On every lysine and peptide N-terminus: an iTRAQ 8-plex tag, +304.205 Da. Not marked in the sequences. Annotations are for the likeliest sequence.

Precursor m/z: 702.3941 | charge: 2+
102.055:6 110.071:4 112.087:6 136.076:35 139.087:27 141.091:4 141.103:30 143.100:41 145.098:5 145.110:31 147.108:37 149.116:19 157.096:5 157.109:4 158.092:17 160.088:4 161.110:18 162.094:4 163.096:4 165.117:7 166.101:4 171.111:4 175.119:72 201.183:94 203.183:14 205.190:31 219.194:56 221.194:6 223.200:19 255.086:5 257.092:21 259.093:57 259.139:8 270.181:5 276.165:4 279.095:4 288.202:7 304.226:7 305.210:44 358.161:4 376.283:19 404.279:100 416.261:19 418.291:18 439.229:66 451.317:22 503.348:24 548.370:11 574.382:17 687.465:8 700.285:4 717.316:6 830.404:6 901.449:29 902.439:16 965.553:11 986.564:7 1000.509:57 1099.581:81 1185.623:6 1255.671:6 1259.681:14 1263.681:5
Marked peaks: b1 404.279 | y1 175.119 | y3 439.229 | y8 1000.509 | cleaved tag 305.210 | immonium Y 136.076 | y7 901.449 | b2 503.348 | a1 376.283 | b3 574.382 | y1-NH3 158.092 | b6 965.553 | b4 687.465 | y2-NH3 259.139 | y5 717.316 | immonium R-NH3 112.087 | y6 830.404 | y5-NH3 700.285 | y2 276.165 | y1-H2O 157.109
Peptide: VVAIYDYTR
Confidence: very strong, 99%
Also possible: none in contention
Mods: only the fixed ones; Chemical formula: C58[13C]7H102N15[15N]O18; Monoisotopic mass: 1402.7763 Da; Share of listed intensity explained: 40%; Bonds covered: 7 of 8; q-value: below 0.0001; Measured neutral mass: 1402.774 Da; Stretches of unproven order: Y5-D6

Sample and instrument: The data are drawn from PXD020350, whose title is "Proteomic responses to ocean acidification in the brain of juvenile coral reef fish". Sample from Acanthochromis polyacanthus. The sample: material: whole brain; time: juvenile, 5 weeks old; extract: protein, tryptic peptides, SCX fractionated; mixed channels: control and elevated CO2 (short-term, long-term, inter-generational) for sensitive and tolerant parental phenotypes. Proteins were cut into peptides with trypsin. The measurements were made on Q Exactive HF.